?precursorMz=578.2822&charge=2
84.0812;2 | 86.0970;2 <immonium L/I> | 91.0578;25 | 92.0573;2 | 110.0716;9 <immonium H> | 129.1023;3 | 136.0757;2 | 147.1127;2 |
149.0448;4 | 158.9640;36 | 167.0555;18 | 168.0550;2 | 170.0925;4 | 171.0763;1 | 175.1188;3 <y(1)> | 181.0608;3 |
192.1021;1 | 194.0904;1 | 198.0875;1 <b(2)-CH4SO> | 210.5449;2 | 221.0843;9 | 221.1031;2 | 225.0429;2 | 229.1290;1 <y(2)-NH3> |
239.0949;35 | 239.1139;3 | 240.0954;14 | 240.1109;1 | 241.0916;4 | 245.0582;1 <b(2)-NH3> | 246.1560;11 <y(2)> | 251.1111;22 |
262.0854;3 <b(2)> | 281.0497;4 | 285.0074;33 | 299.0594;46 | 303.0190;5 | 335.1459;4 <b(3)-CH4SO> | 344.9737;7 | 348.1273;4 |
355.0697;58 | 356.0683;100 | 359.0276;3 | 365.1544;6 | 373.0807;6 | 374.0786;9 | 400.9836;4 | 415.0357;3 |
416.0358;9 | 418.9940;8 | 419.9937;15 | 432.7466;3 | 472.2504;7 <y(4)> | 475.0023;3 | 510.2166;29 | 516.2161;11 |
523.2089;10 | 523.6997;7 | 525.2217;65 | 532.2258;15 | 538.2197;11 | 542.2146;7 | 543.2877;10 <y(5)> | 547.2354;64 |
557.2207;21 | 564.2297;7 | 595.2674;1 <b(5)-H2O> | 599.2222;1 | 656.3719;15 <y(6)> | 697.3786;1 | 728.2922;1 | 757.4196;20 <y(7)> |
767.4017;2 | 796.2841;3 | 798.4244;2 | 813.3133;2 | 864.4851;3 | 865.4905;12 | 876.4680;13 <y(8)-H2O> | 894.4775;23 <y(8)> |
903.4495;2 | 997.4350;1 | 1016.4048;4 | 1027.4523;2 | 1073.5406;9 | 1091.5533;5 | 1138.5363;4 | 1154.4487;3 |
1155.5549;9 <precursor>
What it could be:
1. NM[+15.9949]HTIAPEAR, probability 0.90
Mods: oxidation on M2
Precursor mass error: -0.3 ppm
Matched intensity: 14%
Cleavages seen: 7 of 9
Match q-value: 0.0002

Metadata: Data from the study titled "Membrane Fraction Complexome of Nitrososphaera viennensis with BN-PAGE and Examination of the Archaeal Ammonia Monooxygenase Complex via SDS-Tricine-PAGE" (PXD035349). The sample material stems from Nitrososphaera viennensis EN76. Conditions of this sample: strain: EN76; material: membrane fraction; medium: freshwater medium with ammonium chloride and pyruvate; setting: continuous bioreactor culture; extract: n-dodecyl-beta-D-maltoside solubilised membrane proteins, gel bands. The protease here was trypsin. Mass spectrometer used: Q Exactive HF. Multiply charged fragments may be listed at their singly charged m/z, since the data were charge-deconvoluted.